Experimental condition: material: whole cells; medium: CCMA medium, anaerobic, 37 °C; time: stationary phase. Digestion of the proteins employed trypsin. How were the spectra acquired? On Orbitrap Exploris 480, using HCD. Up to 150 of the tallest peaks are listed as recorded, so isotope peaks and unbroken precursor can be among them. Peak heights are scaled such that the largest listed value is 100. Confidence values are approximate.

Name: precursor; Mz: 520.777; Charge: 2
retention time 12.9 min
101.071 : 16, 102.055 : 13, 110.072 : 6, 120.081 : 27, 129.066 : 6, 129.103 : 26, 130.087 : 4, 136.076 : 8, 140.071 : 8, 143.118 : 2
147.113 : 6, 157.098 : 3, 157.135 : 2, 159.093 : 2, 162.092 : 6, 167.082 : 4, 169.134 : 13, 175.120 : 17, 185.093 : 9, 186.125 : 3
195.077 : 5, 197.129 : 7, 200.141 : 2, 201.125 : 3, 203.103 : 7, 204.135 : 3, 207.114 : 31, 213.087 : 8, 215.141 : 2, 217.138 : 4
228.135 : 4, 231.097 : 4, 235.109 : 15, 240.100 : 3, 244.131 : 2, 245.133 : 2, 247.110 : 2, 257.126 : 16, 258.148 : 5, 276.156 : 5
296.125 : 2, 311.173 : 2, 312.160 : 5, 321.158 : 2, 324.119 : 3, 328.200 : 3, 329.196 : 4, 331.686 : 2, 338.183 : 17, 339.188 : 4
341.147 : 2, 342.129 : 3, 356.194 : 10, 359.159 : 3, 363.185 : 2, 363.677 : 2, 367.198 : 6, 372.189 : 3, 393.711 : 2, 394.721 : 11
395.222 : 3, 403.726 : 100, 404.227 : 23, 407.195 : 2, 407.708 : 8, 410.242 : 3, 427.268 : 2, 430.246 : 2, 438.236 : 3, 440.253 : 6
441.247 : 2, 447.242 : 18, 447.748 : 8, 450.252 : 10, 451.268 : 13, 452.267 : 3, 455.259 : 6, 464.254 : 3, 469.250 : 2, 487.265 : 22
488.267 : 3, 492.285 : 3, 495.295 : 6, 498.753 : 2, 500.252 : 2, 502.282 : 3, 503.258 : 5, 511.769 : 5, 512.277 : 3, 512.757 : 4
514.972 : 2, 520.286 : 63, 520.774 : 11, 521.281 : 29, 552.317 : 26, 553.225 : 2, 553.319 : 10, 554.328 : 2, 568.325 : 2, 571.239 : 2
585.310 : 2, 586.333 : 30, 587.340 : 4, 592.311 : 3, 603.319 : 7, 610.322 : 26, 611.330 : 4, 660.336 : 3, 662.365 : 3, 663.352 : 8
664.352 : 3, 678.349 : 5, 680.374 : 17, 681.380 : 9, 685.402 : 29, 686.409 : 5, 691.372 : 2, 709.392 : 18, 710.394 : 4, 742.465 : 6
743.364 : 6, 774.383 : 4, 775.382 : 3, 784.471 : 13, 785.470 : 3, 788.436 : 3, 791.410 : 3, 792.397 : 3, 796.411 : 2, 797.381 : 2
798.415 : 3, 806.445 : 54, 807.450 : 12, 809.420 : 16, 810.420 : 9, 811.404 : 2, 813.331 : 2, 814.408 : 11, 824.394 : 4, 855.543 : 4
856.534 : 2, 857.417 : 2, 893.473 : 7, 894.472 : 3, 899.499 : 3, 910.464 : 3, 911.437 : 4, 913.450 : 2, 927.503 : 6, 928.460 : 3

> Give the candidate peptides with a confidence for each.
FSPVDKYGK, confident

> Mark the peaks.
120.081: imm. F | 129.103: y1-H2O | 130.087: y1-NH3 | 136.076: imm. Y | 147.113: y1 | 186.125: y2-H2O | 204.135: y2 | 207.114: a2 | 235.109: b2 | 367.198: y3 | 394.721: y7-H2O++ | 395.222: y7-H2O++ iso1 | 403.726: y7++ | 404.227: y7++ iso1 | 407.195: internal-DKY | 438.236: y8-H2O++ | 440.253: internal-PVDK | 447.242: y8++ | 495.295: y4 | 511.769: prec-H2O++ | 520.774: prec++ | 592.311: y5-H2O | 603.319: internal-PVDKY | 610.322: y5 | 611.330: y5 iso1 | 660.336: internal-PVDKYG | 709.392: y6 | 710.394: y6 iso1 | 788.436: y7-H2O | 806.445: y7 | 807.450: y7 iso1 | 893.473: y8 | 894.472: y8 iso1

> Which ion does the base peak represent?
The ion at m/z 403.726 is y7++, corresponding to the last 7 residues (PVDKYGK), charge 2+.